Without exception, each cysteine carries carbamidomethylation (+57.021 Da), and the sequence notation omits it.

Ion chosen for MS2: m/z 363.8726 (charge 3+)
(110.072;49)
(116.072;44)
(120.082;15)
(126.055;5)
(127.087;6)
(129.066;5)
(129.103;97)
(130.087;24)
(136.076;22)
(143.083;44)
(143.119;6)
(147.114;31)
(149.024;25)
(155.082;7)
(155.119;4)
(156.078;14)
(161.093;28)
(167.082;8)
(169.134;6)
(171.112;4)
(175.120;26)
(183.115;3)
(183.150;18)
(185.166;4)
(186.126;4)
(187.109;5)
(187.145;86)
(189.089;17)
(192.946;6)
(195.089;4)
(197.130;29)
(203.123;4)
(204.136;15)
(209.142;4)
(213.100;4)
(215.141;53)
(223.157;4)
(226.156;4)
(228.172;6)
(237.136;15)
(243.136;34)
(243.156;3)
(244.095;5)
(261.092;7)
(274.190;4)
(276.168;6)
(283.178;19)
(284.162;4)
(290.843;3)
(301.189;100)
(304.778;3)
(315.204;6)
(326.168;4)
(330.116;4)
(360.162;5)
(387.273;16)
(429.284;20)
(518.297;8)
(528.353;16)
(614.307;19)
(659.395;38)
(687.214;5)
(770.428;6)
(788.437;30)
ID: STIEMVKPGK (confidence 99%)
PTMs: none | Molecular formula: C47H84N12O15S | Precursor mass error: +5.5 ppm | Explained intensity: 41% | Source protein: Vacuolar protein sorting-associated protein 26C (VPS26C, O14972) | Location: 74-83
Matched peaks: {"y1": 147.11, "y2": 204.14, "y3": 301.19, "y4": 429.28, "y5": 528.35, "y6": 659.40, "y7": 788.44, "b2": 189.09, "y1-H2O": 129.10, "y1-NH3": 130.09, "y2-H2O": 186.13, "y2-NH3": 187.11, "y3-H2O": 283.18, "y7-H2O": 770.43, "b3-H2O": 284.16, "a2": 161.09, "internal EMV": 360.16}

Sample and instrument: Organism(s): Homo sapiens. For these spectra the fragmentation method was HCD.